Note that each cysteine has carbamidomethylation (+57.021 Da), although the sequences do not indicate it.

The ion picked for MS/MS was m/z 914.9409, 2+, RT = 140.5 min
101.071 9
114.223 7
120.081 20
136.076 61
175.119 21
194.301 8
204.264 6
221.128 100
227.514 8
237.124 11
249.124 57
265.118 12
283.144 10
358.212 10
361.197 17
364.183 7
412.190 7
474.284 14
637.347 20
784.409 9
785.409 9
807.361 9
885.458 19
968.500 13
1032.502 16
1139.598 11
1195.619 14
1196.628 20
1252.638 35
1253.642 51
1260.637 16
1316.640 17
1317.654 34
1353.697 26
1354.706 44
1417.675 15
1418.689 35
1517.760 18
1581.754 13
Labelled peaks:
175.119: y1 +R
361.197: y2 +W
474.284: y3 +L
637.347: y4 +Y
784.409: y5 +F
885.458: y6 +T
1032.502: y7 +M[+15.9949]
1316.640: y11
1417.675: y12 +T
249.124: b2 +TF
412.190: b3 +Y
968.500: y7-CH4SO
1195.619: y10-CH4SO
1252.638: y11-CH4SO
1353.697: y12-CH4SO
221.128: a2
237.124: internal YT-CO
265.118: internal YT
120.081: imm(F)
136.076: imm(Y)
1196.628: y10-CH4SO isotope
1253.642: y11-CH4SO isotope
Rank 1: TFYTGGGLM[+15.9949]TFYLWR
How sure: 0.99
Could also be: none
Molecular formula: C88H121N19O22S
Mass error: +1.0 ppm
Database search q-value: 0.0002
Species: Saccharomyces cerevisiae
Observed mass: 1827.867 Da

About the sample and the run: Sampled organism(s): Saccharomyces cerevisiae. Conditions of this sample: material: mitochondria. The digest was prepared with trypsin. Spectra were acquired on Orbitrap Exploris 480.